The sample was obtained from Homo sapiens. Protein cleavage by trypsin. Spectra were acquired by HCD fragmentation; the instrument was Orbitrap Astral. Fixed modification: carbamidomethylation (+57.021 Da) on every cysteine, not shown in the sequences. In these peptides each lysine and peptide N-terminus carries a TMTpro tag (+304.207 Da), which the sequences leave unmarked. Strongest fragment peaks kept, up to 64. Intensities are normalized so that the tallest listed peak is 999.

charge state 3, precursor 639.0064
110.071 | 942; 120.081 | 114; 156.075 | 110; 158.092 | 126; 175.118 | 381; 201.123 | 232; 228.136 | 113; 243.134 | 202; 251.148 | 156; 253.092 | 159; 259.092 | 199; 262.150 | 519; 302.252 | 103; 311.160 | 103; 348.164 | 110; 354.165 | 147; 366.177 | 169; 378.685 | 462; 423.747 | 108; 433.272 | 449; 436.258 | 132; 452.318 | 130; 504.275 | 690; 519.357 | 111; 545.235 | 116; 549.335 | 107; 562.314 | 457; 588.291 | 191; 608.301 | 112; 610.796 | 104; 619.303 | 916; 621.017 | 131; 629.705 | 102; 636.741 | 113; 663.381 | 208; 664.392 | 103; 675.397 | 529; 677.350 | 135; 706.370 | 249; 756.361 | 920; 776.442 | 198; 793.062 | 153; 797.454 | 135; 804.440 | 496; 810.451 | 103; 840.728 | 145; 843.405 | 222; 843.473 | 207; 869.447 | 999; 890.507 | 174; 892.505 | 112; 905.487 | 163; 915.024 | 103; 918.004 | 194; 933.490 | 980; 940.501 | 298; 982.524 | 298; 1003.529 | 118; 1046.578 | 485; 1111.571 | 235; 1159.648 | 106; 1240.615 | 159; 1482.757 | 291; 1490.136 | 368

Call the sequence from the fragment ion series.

Precursor (3+) at m/z 639.0064: neutral mass 1913.997 Da.

Start at 19.018 (water plus a proton) and follow the y series from the C-terminus:
y1 175.118: +156.100 = R
y2 262.150: +87.032 = S
y4 504.275: +242.125 = possibly E + L/I (order not shown)
y5 619.303: +115.028 = D
y6 756.361: +137.058 = H
y7 869.447: +113.086 = L/I
y8 982.524: +113.077 = L/I
y9 1111.571: +129.047 = E
y10 1240.615: +129.044 = E
Going from the last y ion to the whole peptide (MH+): 674.39 = a gap, left open

b ions: N-terminus first, starting mass one proton (1.007):
b1 433.272: +432.265 = Q with the terminal +304.21
b2 562.314: +129.042 = E
b3 675.397: +113.083 = L/I
b4 804.440: +129.043 = E
b5 933.490: +129.050 = E
b7 1159.648: +226.158 = perhaps L/I + L/I

That gives QELEELLHD{242.125}SR; these steps do not settle the rest. Mass does not tell L from I, so L stands for either.

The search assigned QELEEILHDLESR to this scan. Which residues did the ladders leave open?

242.125 = LE (calculated 242.127)
Total: 1914.002 Da calculated, 1913.997 Da from the precursor.

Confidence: 99%
Annotated peaks: 110.071: immonium H, 158.092: y1-NH3, 175.118: y1, 243.134: int EL, 251.148: int LH, 253.092: int HD, 259.092: int EE, 262.150: y2, 366.177: int LHD, 378.685: y6^2, 433.272: b1, 504.275: y4, 562.314: b2, 619.303: y5, 675.397: b3, 677.350: y11^2, 706.370: b9^2, 756.361: y6, 776.442: a4, 804.440: b4, 869.447: y7, 905.487: a5, 933.490: b5, 982.524: y8, 1111.571: y9, 1159.648: b7, 1240.615: y10